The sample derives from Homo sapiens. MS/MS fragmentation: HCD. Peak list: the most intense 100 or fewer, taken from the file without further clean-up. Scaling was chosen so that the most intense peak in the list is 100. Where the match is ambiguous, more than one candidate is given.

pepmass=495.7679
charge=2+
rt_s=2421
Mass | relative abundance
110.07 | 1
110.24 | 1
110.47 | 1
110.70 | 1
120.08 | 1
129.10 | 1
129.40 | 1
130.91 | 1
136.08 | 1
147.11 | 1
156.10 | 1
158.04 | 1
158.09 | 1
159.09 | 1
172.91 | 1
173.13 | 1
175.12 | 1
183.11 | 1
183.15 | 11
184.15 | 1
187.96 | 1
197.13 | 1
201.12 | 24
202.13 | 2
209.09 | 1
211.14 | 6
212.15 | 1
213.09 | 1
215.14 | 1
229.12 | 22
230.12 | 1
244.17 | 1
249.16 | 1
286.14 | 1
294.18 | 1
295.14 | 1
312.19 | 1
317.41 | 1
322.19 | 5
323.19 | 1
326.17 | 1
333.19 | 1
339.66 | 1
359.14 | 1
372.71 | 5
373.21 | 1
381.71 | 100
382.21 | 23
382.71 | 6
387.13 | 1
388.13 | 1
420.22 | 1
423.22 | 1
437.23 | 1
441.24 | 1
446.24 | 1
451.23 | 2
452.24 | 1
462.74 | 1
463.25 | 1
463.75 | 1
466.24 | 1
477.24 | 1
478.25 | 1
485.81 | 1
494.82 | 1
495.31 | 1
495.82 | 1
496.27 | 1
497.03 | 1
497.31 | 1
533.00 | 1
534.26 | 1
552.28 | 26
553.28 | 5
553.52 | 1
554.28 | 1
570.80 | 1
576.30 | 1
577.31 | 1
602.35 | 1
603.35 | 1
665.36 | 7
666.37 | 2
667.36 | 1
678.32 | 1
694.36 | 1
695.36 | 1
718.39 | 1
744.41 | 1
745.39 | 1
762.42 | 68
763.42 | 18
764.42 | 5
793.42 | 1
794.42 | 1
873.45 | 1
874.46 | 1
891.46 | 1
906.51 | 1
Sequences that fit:
- VEPITEFR 0.99
Mass error: +3.1 ppm
Matched intensity: 94%
Backbone bonds with an ion: 7 of 7
Protein's organism: Homo sapiens
Measured neutral mass: 989.521 Da
Annotated peaks: 120.08 is imm(F), 158.09 is y1-NH3, 175.12 is y1, 183.15 is int(PI-CO), 184.15 is int(PI-CO) 13C, 197.13 is int(IT-H2O), 201.12 is a2, 202.13 is a2 13C, 211.14 is int(PI), 212.15 is int(PI) 13C, 215.14 is int(IT), 229.12 is b2, 230.12 is b2 13C, 294.18 is int(PIT-H2O), 312.19 is int(PIT), 322.19 is y2, 323.19 is y2 13C, 326.17 is b3, 333.19 is y5 2+, 372.71 is y6-H2O 2+, 373.21 is y6-H2O 2+ 13C, 381.71 is y6 2+, 382.21 is y6 2+ 13C, 382.71 is y6 2+ 13C2, 437.23 is y7-H2O 2+, 441.24 is int(EPIT), 446.24 is y7 2+, 451.23 is y3, 452.24 is y3 13C, 534.26 is y4-H2O, 552.28 is y4, 553.28 is y4 13C, 554.28 is y4 13C2, 665.36 is y5, 666.37 is y5 13C, 667.36 is y5 13C2, 744.41 is y6-H2O, 745.39 is y6-NH3, 762.42 is y6, 763.42 is y6 13C, 764.42 is y6 13C2, 873.45 is y7-H2O, 891.46 is y7